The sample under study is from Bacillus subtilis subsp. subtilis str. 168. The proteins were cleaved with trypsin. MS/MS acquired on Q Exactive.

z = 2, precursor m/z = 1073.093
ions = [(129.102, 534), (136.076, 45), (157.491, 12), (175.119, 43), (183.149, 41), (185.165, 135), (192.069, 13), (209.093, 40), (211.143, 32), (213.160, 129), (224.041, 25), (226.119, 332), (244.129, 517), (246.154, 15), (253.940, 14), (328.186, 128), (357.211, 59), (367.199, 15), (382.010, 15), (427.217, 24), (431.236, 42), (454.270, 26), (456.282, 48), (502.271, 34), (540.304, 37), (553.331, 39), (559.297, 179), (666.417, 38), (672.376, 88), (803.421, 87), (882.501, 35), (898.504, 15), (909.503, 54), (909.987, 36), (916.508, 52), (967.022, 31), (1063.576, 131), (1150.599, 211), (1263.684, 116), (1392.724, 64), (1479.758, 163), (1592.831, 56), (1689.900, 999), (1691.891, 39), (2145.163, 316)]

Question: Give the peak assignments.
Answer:
- 175.119: y1
- 183.149: int(PI-28)
- 185.165: a2
- 211.143: int(PI)
- 213.160: b2
- 244.129: int(DK)
- 246.154: y2
- 328.186: b3
- 357.211: int(LDK)
- 427.217: int(PISE)
- 431.236: y5
- 456.282: b4
- 502.271: y6
- 540.304: int(PISEL)
- 553.331: b5
- 559.297: y7
- 666.417: b6
- 672.376: y8
- 803.421: y9
- 882.501: b8
- 909.503: y18^2
- 916.508: y10
- 967.022: y19^2
- 1063.576: y11
- 1150.599: y12
- 1263.684: y13
- 1392.724: y14
- 1479.758: y15
- 1592.831: y16
- 1689.900: y17
- 2145.163: precursor

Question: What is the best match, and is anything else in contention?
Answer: VLDKPISELSFLMIGAGGAAR
Probability: 0.99

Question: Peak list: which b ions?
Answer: b2, b3, b4, b5, b6 and b8.

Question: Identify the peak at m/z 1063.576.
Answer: mz=1063.576; ion=y11; description=the last 11 residues (FLMIGAGGAAR), charge 1+